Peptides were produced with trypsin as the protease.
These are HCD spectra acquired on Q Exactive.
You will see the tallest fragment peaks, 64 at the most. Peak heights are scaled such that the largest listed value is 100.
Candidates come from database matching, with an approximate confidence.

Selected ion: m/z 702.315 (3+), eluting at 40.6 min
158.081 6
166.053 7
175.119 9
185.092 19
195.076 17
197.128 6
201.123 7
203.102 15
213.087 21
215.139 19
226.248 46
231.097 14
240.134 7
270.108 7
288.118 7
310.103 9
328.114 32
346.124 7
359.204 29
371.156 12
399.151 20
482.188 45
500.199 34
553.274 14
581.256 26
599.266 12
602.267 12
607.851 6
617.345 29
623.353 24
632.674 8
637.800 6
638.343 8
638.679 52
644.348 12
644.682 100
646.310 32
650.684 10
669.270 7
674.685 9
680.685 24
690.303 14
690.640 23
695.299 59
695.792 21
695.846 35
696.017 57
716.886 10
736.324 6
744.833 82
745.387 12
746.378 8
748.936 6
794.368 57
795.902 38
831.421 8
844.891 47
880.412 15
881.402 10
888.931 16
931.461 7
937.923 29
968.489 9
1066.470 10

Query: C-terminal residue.
R, arginine.

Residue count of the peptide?
The peptide is 19 residues long.

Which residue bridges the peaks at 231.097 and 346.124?
The residue matching the gap of 115.027 is aspartate (D), residue mass 115.027.

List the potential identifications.
ETDATVVGEHGQNLQS[Phospho]PSR
Confidence: 0.99

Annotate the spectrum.
175.119 y1
185.092 int PS
201.123 int TV
203.102 a2
213.087 b2-H2O
231.097 b2
270.108 int TDA-H2O
288.118 int TDA
328.114 b3-H2O
346.124 b3
359.204 y3
399.151 b4-H2O
500.199 b5-H2O
553.274 y10-H3PO4²⁺
599.266 b6-H2O
602.267 y10²⁺
646.310 y12-H3PO4²⁺
695.299 y12²⁺
695.846 y13-H3PO4²⁺
736.324 y13-NH3²⁺
744.833 y13²⁺
794.368 y14²⁺
795.902 y15-H3PO4²⁺
831.421 y16-H3PO4²⁺
844.891 y15²⁺
880.412 y16²⁺
888.931 y17-H3PO4²⁺
937.923 y17²⁺
968.489 y9-H3PO4
1066.470 y9

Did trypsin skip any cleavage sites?
Zero.

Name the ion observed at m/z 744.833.
The annotation at m/z 744.833 is y13²⁺, which stands for the last 13 residues (VGEHGQNLQSPSR), charge 2+.